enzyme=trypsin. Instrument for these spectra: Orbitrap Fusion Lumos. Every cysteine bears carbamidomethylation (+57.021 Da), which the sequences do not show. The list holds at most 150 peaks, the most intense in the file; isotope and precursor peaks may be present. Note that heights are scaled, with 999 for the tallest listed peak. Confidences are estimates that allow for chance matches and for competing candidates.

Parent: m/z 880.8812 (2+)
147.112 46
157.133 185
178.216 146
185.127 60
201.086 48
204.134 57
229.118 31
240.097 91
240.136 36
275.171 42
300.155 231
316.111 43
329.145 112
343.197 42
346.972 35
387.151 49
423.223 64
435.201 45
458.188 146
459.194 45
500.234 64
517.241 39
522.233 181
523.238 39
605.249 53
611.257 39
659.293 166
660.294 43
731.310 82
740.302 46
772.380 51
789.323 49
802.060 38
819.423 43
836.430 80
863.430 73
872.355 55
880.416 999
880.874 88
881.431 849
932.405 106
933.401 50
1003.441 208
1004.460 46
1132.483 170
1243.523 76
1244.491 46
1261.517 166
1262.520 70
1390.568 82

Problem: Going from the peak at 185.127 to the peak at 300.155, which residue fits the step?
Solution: Measured gap 115.028 versus residue mass 115.027: a match to aspartate (D).

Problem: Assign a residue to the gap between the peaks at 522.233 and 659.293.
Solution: The residue matching the gap of 137.060 is histidine (H), residue mass 137.059.

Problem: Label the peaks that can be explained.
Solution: y1 = 147.112, a2 = 157.133, b2 = 185.127, AE internal = 201.086, y2 = 204.134, LD internal = 229.118, y3 = 275.171, b3 = 300.155, DAE internal = 316.111, y4 = 435.201, y8-NH3^2+ = 458.188, b5 = 500.234, y5 = 522.233, y5 M+1 = 523.238, y6 = 659.293, y6 M+1 = 660.294, y13^2+ = 731.310, b7-H2O = 740.302, y7 = 772.380, y8 = 932.405, y8 M+1 = 933.401, y9 = 1003.441, y10 = 1132.483, y11-H2O = 1243.523, y11-NH3 = 1244.491, y11 = 1261.517, y11 M+1 = 1262.520, y12 = 1390.568

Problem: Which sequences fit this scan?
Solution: ALDAEEEACLHSCAGK (confidence 99%)